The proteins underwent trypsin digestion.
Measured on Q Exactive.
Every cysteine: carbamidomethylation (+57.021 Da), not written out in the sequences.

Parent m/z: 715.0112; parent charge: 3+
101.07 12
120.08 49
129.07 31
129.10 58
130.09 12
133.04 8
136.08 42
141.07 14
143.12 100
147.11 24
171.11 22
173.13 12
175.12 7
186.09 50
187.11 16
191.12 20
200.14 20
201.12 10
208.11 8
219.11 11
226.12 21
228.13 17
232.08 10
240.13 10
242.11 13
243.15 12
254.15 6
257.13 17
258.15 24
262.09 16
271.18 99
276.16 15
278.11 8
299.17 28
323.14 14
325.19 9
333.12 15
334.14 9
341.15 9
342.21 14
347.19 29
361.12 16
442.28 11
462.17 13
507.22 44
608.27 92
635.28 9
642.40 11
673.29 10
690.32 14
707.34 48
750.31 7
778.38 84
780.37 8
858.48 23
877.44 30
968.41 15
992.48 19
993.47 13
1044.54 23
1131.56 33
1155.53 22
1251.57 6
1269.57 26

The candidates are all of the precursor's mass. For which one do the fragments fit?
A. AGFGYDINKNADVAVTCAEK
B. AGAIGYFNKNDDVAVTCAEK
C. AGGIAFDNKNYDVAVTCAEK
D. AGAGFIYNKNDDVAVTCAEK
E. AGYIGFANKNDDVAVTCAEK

C, AGGIAFDNKNYDVAVTCAEK. Matched ions (b and y): 10 for A, 10 for B, 14 for C, 11 for D and 10 for E.

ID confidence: 99%
Fragment matches: internal GI-CO = 143.12 | a4 = 271.18 | y5 = 608.27 | y7 = 778.38 | y1-H2O = 129.10 | b3 = 186.09 | immonium F = 120.08 | y6 = 707.34 | y4 = 507.22 | immonium Y = 136.08 | b2 = 129.07 | y8 = 877.44 | y3 = 347.19 | b4 = 299.17 | y11 = 1269.57 | y1 = 147.11 | y2-H2O = 258.15 | internal GI = 171.11 | y10 = 1155.53 | internal AF-CO = 191.12 | y9 = 992.48 | internal GGI = 228.13 | internal CAE = 361.12 | internal TC = 262.09 | y2 = 276.16 | internal TCA = 333.12 | y6-NH3 = 690.32 | internal TCAE = 462.17 | internal VT-CO = 173.13 | internal NK = 243.15 | y1-NH3 = 130.09 | a2 = 101.07 | internal AF = 219.11 | internal CA = 232.08 | internal VT = 201.12 | internal AFD = 334.14 | immonium C(cam) = 133.04 | internal NY = 278.11 | y11-H2O = 1251.57